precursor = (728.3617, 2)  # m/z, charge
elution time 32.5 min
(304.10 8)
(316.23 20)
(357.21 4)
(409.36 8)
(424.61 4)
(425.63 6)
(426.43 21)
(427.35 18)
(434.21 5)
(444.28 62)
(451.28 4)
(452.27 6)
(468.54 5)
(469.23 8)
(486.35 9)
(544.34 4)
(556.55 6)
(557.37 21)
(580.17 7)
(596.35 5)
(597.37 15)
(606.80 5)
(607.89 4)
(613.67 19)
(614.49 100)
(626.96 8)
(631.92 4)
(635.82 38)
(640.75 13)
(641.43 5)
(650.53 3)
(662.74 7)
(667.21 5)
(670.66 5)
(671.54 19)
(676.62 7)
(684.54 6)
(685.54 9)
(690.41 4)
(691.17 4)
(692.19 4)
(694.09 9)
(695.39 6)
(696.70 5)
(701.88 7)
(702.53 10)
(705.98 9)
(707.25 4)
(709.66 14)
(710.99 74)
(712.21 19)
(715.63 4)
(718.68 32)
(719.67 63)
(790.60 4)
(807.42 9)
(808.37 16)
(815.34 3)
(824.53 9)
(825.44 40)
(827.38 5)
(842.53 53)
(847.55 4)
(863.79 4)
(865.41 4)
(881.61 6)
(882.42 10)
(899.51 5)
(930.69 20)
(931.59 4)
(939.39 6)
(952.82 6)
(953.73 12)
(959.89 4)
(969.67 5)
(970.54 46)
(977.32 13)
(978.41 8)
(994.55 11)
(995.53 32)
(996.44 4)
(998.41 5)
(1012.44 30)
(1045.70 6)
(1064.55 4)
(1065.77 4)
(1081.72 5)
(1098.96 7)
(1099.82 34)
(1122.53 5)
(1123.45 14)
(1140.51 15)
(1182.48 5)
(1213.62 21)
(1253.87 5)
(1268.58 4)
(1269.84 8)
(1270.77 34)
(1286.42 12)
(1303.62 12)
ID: NAGNEQDLGIQYK[Label:13C(6)] 0.99
Molecular formula: C55[13C]6H96N18O23
Monoisotopic mass: 1454.7097 Da
Explained intensity: 56%
Backbone bonds with an ion: 11 of 12
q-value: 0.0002
Source protein: Catenin alpha-1 (Ctnna1, P26231)
Residues: 166-178
Order not shown by the fragments: D7-L8
Explained peaks: y5 at 614.49, p-H2O²⁺ at 719.67, y3 at 444.28, y7 at 842.53, y8 at 970.54, b8-NH3 or y7-NH3 at 825.44, y11²⁺ at 635.82, y11 at 1270.77, y9 at 1099.82, b10-NH3 at 995.53, b10 at 1012.44, y10 at 1213.62, y3-H2O at 426.43, y4 at 557.37, y2 at 316.23, y12²⁺ at 671.54, b11 at 1140.51, y5-NH3 or b6-NH3 at 597.37, b11-NH3 at 1123.45, b12 at 1303.62, b10-H2O at 994.55, b9-NH3 at 882.42, b5 at 486.35, y7-H2O or b8-H2O at 824.53, b5-NH3 at 469.23, b9 at 899.51, b11-H2O at 1122.53, b4 at 357.21, b10-NH3 13C at 996.44

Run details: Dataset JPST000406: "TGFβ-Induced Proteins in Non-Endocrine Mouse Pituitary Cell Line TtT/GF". In terms of species, the sample is from Mus musculus. Experimental condition: strain: TtT/GF; material: cultured cells; silac mix: vehicle (light) and SB431542 TGFβ receptor I inhibitor (heavy); fraction: fraction 4. Proteins were digested with trypsin. The peptides were measured on LTQ Orbitrap. Expect fragment mass errors of up to 0.5 m/z.